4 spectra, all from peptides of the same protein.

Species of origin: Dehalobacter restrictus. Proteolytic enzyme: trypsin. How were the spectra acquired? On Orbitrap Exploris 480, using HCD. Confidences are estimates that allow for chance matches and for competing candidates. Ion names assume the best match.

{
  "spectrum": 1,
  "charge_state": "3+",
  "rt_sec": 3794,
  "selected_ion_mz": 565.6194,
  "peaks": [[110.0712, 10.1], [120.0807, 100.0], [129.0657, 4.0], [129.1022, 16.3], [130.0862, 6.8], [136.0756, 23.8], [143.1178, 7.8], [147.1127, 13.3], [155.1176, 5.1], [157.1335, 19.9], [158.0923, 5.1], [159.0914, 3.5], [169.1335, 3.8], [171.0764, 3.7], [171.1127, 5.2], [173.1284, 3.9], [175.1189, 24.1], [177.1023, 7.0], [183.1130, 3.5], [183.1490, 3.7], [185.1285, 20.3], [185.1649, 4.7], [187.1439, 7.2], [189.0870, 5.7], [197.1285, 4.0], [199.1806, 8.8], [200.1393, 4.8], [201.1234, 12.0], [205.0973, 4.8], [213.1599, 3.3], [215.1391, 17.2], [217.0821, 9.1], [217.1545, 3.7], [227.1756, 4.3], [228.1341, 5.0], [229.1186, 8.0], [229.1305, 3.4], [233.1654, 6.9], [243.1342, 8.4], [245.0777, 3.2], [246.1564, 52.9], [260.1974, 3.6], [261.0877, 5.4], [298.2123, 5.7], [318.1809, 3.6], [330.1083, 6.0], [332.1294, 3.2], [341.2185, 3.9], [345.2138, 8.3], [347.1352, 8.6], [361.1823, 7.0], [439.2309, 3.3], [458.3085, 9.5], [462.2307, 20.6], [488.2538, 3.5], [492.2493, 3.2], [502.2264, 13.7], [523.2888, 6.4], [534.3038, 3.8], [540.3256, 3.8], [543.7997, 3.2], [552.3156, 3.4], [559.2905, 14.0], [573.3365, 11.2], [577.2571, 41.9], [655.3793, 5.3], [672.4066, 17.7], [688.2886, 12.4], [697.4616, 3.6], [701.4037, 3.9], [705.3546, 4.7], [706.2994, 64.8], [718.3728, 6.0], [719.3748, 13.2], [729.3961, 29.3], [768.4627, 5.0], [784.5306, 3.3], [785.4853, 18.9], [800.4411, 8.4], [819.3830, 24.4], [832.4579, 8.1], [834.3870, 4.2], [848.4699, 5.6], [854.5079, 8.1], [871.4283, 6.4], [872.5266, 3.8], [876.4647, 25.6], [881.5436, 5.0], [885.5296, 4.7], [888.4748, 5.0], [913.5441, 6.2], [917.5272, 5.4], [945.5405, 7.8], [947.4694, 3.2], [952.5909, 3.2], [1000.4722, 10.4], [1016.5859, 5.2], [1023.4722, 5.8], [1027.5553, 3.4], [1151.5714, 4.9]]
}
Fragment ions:
immonium F: 120.08
int LG-CO: 143.12
int AL-CO: 157.13
y1-NH3+: 158.09
int LG: 171.11
y1+: 175.12
int GF-CO: 177.10
int AL: 185.13
int DT-CO: 189.09
int VE-CO: 201.12
int GF: 205.10
int LE-CO: 215.14
int DT: 217.08
int VE: 229.12
y2-NH3+: 229.13
int LE: 243.13
int ED: 245.08
y2+: 246.16
int EM: 261.09
int LGF: 318.18
int EMA: 332.13
y3+: 361.18
y4+: 462.23
b4+: 488.25
b5+: 559.29
y5+: 577.26
y6-H2O+: 688.29
a7+: 701.40
y6+: 706.30
b7+: 729.40
y7+: 819.38
a8+: 848.47
b8+: 876.46
y9+: 1023.47
Ranking:
#1 KVEMALGFLEDTDAR (very strong, 99%)

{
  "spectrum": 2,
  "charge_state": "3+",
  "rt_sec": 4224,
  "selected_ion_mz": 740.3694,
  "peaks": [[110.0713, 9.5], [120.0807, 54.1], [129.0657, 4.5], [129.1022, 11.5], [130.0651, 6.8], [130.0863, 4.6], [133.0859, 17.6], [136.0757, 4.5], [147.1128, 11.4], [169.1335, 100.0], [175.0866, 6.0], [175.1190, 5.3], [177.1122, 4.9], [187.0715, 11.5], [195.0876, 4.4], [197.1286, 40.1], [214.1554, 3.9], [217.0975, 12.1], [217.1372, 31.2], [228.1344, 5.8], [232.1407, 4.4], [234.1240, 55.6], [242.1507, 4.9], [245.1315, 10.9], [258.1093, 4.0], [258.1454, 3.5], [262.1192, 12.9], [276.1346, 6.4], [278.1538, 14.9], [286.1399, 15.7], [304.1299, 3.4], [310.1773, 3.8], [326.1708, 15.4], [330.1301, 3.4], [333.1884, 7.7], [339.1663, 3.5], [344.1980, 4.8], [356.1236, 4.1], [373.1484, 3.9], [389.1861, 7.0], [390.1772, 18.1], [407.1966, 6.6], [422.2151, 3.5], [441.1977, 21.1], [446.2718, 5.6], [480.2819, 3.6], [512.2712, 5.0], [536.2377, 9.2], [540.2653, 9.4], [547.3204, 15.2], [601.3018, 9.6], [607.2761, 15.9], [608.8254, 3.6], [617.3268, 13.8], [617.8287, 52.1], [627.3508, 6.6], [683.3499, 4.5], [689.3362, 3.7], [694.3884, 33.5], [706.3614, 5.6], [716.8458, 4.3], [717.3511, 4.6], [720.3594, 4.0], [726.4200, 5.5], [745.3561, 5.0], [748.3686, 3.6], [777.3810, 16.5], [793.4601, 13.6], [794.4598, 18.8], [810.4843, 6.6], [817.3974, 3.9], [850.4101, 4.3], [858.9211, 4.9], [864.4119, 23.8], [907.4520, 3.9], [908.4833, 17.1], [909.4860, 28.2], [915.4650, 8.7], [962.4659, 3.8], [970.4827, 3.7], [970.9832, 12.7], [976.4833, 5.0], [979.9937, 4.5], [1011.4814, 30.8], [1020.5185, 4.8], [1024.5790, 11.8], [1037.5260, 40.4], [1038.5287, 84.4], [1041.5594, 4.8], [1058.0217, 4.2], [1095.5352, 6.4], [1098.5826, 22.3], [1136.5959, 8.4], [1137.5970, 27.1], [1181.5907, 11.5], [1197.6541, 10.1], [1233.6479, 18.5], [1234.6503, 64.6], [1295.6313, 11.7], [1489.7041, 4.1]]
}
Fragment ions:
immonium H: 110.07
immonium F: 120.08
y1-H2O+: 129.10
y1-NH3+: 130.09
y1+: 147.11
a2+: 234.12
int GLA: 242.15
int SGL: 258.15
b2+: 262.12
y2+: 278.15
int AEE: 330.13
b3-NH3+: 373.15
y3-H2O+: 389.19
b3+: 390.18
y3+: 407.20
int NLGH: 422.22
y4+: 536.24
y5+: 607.28
y13++: 716.85
y13++ M+1: 717.35
y6+: 720.36
y14++: 745.36
y7+: 777.38
y16-NH3++: 850.41
y16++: 858.92
y8+: 864.41
y17++: 915.47
b18-H2O++: 962.47
y18-H2O++: 970.48
y18-NH3++: 970.98
y9+: 1011.48
b10+: 1095.54
y11+: 1181.59
y12+: 1295.63
y14+: 1489.70
Ranking:
#1 NFQLNLGHNGIFSGLAEEMK (very strong, 99%)
Likely interfering peptide: GAEFVLDFPPEMK, charge 2, m/z 740.36; its peaks: b2+ 129.07, b3+ 258.11, y5+ 601.30, b6+ 617.33, y6+ 748.37, b9+ 976.48

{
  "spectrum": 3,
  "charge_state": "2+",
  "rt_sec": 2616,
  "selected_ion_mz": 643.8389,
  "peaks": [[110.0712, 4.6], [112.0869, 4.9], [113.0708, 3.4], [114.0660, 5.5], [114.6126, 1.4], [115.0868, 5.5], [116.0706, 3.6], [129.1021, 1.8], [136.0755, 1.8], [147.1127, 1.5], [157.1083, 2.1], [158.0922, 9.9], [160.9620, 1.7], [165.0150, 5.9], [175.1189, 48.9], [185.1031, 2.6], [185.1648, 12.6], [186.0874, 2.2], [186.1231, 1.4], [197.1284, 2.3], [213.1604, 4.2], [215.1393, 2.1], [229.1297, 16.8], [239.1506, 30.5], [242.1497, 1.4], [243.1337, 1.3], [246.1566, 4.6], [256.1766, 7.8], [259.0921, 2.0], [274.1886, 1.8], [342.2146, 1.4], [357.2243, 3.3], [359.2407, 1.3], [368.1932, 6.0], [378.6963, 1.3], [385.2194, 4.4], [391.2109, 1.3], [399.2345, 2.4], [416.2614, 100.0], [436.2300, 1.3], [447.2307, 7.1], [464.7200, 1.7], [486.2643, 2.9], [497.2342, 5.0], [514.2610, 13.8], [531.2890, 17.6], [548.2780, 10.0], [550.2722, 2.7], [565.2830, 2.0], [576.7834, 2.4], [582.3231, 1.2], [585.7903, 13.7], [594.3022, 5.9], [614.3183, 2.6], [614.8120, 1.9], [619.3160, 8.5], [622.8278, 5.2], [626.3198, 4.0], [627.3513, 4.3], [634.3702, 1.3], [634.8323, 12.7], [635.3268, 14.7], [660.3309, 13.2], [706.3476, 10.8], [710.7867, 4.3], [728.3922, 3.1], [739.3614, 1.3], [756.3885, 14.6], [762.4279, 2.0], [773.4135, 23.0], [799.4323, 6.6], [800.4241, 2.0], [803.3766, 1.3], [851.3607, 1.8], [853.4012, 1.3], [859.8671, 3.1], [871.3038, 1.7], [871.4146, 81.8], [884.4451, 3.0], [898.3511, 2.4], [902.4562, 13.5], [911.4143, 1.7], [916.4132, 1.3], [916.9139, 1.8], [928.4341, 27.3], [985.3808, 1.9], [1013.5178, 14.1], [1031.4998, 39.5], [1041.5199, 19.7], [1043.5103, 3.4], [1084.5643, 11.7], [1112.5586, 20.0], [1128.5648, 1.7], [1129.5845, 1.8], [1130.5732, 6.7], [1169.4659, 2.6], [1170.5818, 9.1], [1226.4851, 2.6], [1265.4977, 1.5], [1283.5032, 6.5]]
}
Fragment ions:
immonium R-NH3: 112.09
y1-H2O+: 157.11
y1-NH3+: 158.09
y1+: 175.12
int EL-CO: 215.14
y2-NH3+: 229.13
b2-NH3+: 239.15
int GIA: 242.15
int EL: 243.13
y2+: 246.16
b2+: 256.18
int EE: 259.09
y3-NH3+: 342.21
a3+: 357.22
y3+: 359.24
b3-NH3+: 368.19
b6++: 378.70
b3+: 385.22
y4-NH3+: 399.23
y4+: 416.26
b8++: 464.72
a4+: 486.26
b4-NH3+: 497.23
b4+: 514.26
y5+: 531.29
y10-NH3++: 585.79
y10++: 594.30
b5+: 627.35
parent-H2O++: 634.83
parent-NH3++: 635.33
y6+: 660.33
a6+: 728.39
b6-NH3+: 739.36
b6+: 756.39
y7+: 773.41
b7-H2O+: 853.40
b7+: 871.41
y8-H2O+: 884.45
y8+: 902.46
b8-NH3+: 911.41
b8+: 928.43
y9+: 1031.50
b9+: 1041.52
a10+: 1084.56
b10+: 1112.56
y10-NH3+: 1170.58
Ranking:
#1 VREELEDGIAR (very strong, 99%)

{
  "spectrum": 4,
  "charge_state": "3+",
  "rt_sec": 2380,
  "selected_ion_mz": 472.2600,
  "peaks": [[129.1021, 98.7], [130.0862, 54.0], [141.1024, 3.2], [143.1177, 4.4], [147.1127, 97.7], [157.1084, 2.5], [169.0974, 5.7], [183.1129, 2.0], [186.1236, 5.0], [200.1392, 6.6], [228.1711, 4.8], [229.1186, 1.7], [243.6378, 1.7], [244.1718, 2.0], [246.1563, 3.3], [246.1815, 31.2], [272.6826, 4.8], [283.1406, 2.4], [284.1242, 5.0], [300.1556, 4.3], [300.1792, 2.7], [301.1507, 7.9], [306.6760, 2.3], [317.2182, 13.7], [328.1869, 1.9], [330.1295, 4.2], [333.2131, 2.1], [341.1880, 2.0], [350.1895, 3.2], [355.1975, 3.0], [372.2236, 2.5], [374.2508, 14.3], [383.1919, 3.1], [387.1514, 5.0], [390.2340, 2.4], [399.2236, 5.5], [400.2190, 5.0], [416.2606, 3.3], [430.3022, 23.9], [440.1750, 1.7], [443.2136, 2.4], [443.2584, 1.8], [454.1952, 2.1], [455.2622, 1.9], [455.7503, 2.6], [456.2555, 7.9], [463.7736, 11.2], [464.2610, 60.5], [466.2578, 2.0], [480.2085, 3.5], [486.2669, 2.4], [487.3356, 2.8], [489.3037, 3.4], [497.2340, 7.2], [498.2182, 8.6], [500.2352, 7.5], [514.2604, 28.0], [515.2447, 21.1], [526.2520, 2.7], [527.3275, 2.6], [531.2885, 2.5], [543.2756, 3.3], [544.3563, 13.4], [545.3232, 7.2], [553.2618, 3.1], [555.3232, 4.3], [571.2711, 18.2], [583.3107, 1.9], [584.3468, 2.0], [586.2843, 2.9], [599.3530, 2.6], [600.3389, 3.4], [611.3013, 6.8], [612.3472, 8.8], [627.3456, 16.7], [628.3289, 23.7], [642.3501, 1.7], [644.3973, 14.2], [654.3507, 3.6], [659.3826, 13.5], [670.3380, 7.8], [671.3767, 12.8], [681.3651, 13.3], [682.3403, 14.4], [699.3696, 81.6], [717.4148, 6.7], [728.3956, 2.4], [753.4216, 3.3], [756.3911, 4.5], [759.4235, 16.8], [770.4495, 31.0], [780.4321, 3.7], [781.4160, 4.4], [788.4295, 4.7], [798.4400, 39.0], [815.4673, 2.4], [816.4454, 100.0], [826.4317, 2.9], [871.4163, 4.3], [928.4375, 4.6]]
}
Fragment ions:
y1-H2O+: 129.10
y1-NH3+: 130.09
y1+: 147.11
y4++: 244.17
y5++: 272.68
y3+: 374.25
parent-H2O+++: 466.26
a4+: 486.27
y4+: 487.34
b4-NH3+: 497.23
b4+: 514.26
y5-NH3+: 527.33
y5+: 544.36
a5+: 599.35
b5+: 627.35
y6+: 659.38
a6+: 728.40
b6+: 756.39
y7+: 788.43
b7+: 871.42
b8+: 928.44
Ranking:
#1 VREELEDGIARK (very strong, 98%)
Likely interfering peptide: KGDVDLAVK, charge 2, m/z 472.77; its peaks: b2+ 186.12, y2+ 246.18, b3+ 301.15, y3+ 317.22, b4+ 400.22, y4+ 430.30, b5+ 515.24, b6+ 628.33, y6+ 644.40, b7+ 699.37, y7+ 759.42, b8+ 798.44, y8+ 816.45

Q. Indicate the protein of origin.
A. ATP phosphoribosyltransferase regulatory subunit (hisZ, A0A857DJK5).

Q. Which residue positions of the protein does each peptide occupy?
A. NFQLNLGHNGIFSGLAEEMK (154-173), VREELEDGIAR (178-188), VREELEDGIARK (178-189), KVEMALGFLEDTDAR (354-368).

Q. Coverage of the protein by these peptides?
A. The peptides cover 47 of the 386 residues, i.e. 12%.